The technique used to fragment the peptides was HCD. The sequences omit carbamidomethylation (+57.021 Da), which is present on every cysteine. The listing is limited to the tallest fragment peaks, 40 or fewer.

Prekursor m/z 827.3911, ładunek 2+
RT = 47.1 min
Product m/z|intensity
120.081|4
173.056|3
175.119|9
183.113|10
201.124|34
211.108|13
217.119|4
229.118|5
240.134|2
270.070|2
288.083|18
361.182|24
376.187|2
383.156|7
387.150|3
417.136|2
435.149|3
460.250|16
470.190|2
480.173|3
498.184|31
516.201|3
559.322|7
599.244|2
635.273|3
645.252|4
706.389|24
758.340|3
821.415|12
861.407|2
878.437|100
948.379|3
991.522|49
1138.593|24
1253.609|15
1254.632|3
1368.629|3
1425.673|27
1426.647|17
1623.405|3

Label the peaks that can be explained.
878.437 y8 | 991.522 y9 | 201.124 a2 | 498.184 b5-H2O | 1425.673 y13 | 706.389 y6 | 1138.593 y10 | 361.182 y3 | 288.083 GDD internal | 460.250 y4 | 1253.609 y11 | 211.108 b2-H2O | 821.415 y7 | 175.119 y1 | 559.322 y5 | 383.156 b4-H2O | 229.118 b2 | 645.252 b6-H2O | 120.081 immonium F | 1368.629 y12 | 758.340 b7-H2O | 387.150 VGDD internal | 948.379 b9 | 516.201 b5 | 173.056 GD internal | 435.149 GDDF internal | 861.407 y8-NH3 | 376.187 DFL internal

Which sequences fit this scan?
EVGDDFLGDFVVGER - almost certain